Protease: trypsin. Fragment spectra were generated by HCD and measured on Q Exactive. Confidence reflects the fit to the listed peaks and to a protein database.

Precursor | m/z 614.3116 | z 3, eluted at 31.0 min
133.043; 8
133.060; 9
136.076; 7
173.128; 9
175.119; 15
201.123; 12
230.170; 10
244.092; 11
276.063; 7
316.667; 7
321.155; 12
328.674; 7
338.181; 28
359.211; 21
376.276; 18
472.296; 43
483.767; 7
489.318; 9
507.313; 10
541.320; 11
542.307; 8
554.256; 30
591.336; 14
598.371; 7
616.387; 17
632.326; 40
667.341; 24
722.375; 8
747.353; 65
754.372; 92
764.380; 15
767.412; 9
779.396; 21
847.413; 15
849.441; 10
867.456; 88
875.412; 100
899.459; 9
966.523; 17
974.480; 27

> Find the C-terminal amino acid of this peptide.
R = arginine.

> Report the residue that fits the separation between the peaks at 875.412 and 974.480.
A difference of 99.068 is observed; it matches valine (V), residue mass 99.068.

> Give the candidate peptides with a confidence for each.
[+229.1629]-ELC[+57.0215]DQVLSLSEYR
Assignment confidence: 90%

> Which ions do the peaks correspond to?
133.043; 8 imm(C(cam))
133.060; 9 ?
136.076; 7 imm(Y)
173.128; 9 int. LS-CO
175.119; 15 y(1)
201.123; 12 int. LS
230.170; 10 intact tag
244.092; 11 int. DQ
276.063; 7 int. C[+57.0215]D
316.667; 7 ?
321.155; 12 y(2)-NH3
328.674; 7 ?
338.181; 28 y(2)
359.211; 21 b(1)
376.276; 18 ?
472.296; 43 b(2)
483.767; 7 y(8)++
489.318; 9 ?
507.313; 10 ?
541.320; 11 ?
542.307; 8 ?
554.256; 30 y(4)
591.336; 14 ?
598.371; 7 ?
616.387; 17 ?
632.326; 40 b(3)
667.341; 24 y(5)
722.375; 8 ?
747.353; 65 b(4)
754.372; 92 y(6)
764.380; 15 ?
767.412; 9 ?
779.396; 21 ?
847.413; 15 a(5)
849.441; 10 y(7)-H2O
867.456; 88 y(7)
875.412; 100 b(5)
899.459; 9 ?
966.523; 17 y(8)
974.480; 27 b(6)